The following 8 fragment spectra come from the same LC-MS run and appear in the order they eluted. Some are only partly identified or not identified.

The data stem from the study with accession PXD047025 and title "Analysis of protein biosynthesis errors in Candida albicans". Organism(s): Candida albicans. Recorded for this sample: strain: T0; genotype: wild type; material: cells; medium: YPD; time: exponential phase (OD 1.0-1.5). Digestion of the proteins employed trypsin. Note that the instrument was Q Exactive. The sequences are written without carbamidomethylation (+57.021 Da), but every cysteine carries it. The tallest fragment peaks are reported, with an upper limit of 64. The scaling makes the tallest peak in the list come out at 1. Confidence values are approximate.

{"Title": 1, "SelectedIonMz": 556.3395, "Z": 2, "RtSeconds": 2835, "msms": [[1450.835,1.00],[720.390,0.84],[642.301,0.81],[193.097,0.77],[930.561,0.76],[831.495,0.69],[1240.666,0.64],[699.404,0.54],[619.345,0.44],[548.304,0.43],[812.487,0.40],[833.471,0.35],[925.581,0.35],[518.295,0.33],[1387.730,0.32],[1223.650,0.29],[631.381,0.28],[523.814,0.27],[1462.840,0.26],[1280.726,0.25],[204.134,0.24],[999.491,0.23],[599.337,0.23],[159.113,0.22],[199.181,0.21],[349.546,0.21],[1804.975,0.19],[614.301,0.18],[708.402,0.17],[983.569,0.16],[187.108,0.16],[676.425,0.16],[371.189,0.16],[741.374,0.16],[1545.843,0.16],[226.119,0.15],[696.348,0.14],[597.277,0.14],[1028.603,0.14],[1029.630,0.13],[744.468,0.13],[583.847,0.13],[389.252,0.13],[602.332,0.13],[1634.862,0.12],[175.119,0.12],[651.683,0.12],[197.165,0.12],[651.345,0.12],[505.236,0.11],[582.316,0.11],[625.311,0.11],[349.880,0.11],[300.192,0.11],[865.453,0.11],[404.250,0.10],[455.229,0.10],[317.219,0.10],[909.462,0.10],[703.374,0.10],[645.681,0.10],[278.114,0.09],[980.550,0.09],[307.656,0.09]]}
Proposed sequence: SVIIVQDLPK
Confidence: 90%
PTMs: none; Backbone bonds with an ion: 3 of 9; Species: Candida albicans; Observed mass: 1110.664 Da
Assignments: y6 at 699.404, y7 at 812.487, y8 at 925.581, b2 at 187.108, b3 at 300.192, a2 at 159.113
Probably co-isolated: KIIEDQKFTHFLTAGSSIGK/4 at m/z 555.81, with y2 at 204.134, y3 at 317.219, y4 at 404.250, y6 at 548.304, b5 at 599.337, y7 at 619.345, y8 at 720.390, y9 at 833.471, b10 at 1240.666, b11 at 1387.730

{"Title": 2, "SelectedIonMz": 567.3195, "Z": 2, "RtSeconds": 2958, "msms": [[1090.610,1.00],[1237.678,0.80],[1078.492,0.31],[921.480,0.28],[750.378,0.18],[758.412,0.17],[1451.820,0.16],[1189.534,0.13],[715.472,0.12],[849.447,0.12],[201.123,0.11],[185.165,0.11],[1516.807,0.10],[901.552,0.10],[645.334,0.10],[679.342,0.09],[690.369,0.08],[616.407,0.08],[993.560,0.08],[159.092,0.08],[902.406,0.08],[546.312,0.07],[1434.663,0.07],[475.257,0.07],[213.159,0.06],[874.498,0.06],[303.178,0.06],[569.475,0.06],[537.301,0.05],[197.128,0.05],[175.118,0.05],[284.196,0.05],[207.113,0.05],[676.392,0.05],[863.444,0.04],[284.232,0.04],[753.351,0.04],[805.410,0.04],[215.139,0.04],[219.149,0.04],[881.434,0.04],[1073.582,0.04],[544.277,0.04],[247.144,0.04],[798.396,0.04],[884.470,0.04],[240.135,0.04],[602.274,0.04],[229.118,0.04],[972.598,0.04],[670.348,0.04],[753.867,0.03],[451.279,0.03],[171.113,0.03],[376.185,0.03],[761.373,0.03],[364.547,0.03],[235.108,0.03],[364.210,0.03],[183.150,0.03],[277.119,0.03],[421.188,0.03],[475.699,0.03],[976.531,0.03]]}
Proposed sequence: VLYLNLDQR
Confidence: 90%
PTMs: none; Backbone bonds with an ion: 5 of 8; Species: Candida albicans; Observed mass: 1132.624 Da
Assignments: y1 at 175.118, y2 at 303.178, y5 at 645.334, y6 at 758.412, y7 at 921.480, b2 at 213.159, a2 at 185.165

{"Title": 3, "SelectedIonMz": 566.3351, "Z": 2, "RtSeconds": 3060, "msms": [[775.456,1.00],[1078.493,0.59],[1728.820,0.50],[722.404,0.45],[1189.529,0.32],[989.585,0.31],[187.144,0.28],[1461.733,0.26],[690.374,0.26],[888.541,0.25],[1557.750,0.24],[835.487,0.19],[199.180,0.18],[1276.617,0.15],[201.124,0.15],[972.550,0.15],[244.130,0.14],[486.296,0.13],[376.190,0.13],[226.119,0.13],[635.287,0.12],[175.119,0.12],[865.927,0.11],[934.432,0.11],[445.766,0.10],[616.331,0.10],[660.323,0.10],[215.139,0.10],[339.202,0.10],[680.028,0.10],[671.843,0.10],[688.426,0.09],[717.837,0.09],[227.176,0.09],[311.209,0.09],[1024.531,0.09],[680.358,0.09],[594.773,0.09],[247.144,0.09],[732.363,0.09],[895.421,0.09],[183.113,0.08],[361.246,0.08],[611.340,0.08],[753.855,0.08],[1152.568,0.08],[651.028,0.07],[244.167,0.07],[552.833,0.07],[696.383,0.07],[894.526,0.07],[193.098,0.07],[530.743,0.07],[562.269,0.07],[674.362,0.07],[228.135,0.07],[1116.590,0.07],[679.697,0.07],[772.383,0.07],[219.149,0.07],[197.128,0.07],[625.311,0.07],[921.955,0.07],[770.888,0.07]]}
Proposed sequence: AATLSDVITIK
Confidence: 99%
PTMs: none; Backbone bonds with an ion: 5 of 10; Species: Candida albicans; Observed mass: 1130.656 Da
Assignments: y3 at 361.246, y6 at 688.426, y7 at 775.456, y8 at 888.541, y9 at 989.585, b3 at 244.130, y9-H2O++ at 486.296, b3-H2O at 226.119, b4-H2O at 339.202

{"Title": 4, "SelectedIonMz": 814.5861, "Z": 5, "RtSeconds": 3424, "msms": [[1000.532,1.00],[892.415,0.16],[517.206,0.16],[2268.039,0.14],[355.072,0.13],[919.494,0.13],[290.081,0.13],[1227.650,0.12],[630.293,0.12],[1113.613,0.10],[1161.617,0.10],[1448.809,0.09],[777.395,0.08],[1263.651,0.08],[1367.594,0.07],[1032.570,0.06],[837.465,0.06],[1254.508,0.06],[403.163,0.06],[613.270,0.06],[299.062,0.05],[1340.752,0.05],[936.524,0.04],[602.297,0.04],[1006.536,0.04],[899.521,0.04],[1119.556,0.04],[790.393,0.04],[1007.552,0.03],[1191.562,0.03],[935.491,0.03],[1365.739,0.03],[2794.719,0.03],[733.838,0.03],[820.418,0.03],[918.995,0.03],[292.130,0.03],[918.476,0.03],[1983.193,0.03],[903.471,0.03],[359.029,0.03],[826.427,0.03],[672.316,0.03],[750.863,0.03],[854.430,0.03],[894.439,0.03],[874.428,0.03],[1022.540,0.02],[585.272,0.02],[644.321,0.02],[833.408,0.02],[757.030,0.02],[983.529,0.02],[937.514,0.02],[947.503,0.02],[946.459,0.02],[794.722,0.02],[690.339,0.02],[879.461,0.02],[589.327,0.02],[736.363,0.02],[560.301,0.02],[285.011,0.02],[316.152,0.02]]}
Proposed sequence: YQLEHDHESDLVTEKDQSLLLDNNNNLNGMNNTIK
Confidence: 60%
Alternative assignments: none of these (confidence 40%)
Observed mass: 4067.894 Da
Assignments: y5 at 589.327, y7 at 777.395, b2 at 292.130, b10 at 1254.508, b11 at 1367.594, b12++ at 733.838, b19 at 2268.039, b24+++ at 946.459

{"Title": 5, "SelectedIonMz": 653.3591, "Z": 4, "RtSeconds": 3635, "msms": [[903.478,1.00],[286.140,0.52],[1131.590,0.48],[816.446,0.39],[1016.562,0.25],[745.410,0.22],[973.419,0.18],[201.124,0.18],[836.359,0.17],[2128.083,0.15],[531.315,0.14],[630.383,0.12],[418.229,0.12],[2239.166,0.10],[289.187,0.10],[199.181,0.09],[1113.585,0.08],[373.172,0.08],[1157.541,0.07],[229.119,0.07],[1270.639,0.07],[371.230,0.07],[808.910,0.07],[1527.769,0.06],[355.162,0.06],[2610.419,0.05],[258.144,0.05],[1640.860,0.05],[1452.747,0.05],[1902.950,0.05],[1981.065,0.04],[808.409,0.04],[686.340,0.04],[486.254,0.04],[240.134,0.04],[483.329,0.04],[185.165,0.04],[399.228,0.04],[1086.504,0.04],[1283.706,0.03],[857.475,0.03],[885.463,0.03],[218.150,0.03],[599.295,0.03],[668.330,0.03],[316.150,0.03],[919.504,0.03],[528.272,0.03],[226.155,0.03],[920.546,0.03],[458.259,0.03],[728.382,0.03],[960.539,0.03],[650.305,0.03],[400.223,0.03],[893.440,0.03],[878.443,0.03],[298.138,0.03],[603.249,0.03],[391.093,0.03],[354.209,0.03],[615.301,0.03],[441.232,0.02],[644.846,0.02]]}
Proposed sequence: LLKQPKFDLGSLLALHGEGSTEEK
Confidence: 90%
PTMs: none; Backbone bonds with an ion: 11 of 23; Species: Candida albicans; Observed mass: 2609.407 Da
Assignments: y6 at 650.305, y8 at 836.359, y9 at 973.419, y10 at 1086.504, y11 at 1157.541, y12 at 1270.639, y15 at 1527.769, y16 at 1640.860, y17++ at 878.443, y18 at 1902.950, y20 at 2128.083, b4 at 483.329, y2-H2O at 258.144, y14-H2O at 1452.747, y21-NH3 at 2239.166, a2 at 199.181, parent at 2610.419

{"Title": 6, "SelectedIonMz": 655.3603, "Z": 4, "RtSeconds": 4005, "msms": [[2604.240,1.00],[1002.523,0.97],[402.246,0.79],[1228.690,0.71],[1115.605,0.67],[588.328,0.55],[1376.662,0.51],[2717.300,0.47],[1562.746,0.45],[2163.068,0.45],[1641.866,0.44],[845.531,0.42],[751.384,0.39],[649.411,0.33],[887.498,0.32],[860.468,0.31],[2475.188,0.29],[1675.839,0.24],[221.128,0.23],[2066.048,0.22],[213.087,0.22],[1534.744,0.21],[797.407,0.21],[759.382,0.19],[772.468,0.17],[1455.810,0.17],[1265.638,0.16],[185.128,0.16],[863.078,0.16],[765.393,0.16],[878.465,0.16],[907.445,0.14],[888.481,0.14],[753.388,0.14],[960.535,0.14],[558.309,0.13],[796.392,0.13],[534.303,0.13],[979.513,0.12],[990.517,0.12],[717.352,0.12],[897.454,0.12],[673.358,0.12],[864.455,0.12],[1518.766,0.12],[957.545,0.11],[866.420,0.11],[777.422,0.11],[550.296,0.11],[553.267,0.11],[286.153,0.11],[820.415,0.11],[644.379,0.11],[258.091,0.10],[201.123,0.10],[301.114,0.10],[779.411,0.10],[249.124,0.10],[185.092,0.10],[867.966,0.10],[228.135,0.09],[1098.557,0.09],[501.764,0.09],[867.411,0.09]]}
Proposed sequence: IAVEHLNTVADNILIDDKENLLR
Confidence: 98%
PTMs: none; Backbone bonds with an ion: 12 of 22; Species: Candida albicans; Observed mass: 2617.412 Da
Assignments: y5 at 644.379, y6 at 772.468, y7 at 887.498, y8 at 1002.523, y8++ at 501.764, y9 at 1115.605, y9++ at 558.309, y10 at 1228.690, y12 at 1455.810, y14 at 1641.866, b2 at 185.128, b5 at 550.296, b7 at 777.422, b8 at 878.465, y9-NH3 at 1098.557, b8-H2O at 860.468, b18-NH3++ at 979.513, internal ADN at 301.114

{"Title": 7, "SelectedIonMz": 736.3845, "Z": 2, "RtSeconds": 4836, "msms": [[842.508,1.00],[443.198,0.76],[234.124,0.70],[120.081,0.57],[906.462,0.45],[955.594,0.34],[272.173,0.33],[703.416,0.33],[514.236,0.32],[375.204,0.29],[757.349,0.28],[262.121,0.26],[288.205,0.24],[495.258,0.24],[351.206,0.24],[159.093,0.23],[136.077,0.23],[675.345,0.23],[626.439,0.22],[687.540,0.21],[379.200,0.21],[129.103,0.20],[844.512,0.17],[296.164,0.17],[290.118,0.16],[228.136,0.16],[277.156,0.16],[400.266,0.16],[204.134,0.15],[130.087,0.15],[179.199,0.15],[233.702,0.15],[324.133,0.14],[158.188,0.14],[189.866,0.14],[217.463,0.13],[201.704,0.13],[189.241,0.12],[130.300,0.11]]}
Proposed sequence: NFIINLFDAGYGK
Confidence: 90%
PTMs: none; Backbone bonds with an ion: 5 of 12; Species: Candida albicans; Observed mass: 1470.754 Da
Assignments: y2 at 204.134, y5 at 495.258, y7 at 757.349, b2 at 262.121, b3 at 375.204, y1-H2O at 129.103, y1-NH3 at 130.087, a2 at 234.124, imm(F) at 120.081, imm(Y) at 136.077

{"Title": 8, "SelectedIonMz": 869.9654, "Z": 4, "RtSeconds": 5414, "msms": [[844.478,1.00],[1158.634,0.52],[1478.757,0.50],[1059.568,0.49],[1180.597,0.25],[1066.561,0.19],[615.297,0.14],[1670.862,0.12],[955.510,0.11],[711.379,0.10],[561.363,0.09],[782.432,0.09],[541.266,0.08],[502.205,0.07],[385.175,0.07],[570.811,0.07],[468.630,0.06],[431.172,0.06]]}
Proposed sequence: VDLSTAAHTAVNLGAGIIAGCAAAIVSQPADTLLSK
Confidence: 60%
Alternative assignments: none of these (confidence 40%)
Observed mass: 3475.832 Da
Assignments: y5 at 561.363, y8 at 844.478, y10 at 1059.568, y11 at 1158.634, b11 at 1066.561, b12 at 1180.597, b15++ at 711.379, b16 at 1478.757, y9-NH3 at 955.510, y11-H2O++ at 570.811, internal PADT at 385.175